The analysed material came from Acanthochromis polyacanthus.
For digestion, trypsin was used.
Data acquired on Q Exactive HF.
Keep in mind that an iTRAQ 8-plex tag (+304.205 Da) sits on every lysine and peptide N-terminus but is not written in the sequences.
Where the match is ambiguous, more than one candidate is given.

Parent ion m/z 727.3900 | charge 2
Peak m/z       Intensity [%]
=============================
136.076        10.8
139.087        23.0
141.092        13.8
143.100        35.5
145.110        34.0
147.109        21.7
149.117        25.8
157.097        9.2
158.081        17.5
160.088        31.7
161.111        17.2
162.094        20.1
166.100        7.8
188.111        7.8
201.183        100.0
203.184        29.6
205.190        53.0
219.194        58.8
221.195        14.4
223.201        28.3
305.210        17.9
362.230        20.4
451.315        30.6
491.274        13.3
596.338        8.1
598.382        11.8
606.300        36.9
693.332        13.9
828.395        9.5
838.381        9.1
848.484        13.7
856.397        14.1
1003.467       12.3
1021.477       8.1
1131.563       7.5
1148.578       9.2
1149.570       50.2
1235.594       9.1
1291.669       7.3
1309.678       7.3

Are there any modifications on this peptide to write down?
No, none.

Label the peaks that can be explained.
451.315 y1; 598.382 y2; 848.484 y4; 362.230 b1; 491.274 b2; 606.300 b3; 693.332 b4; 856.397 b5; 1003.467 b6; 838.381 b5-H2O; 828.395 a5; 136.076 immonium Y; 305.210 tag ion

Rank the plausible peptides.
GEDSYFK
Confidence: 0.99

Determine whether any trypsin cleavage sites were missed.
None present.

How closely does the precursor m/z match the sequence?
Error -3.8 ppm vs. calculated m/z 727.3928.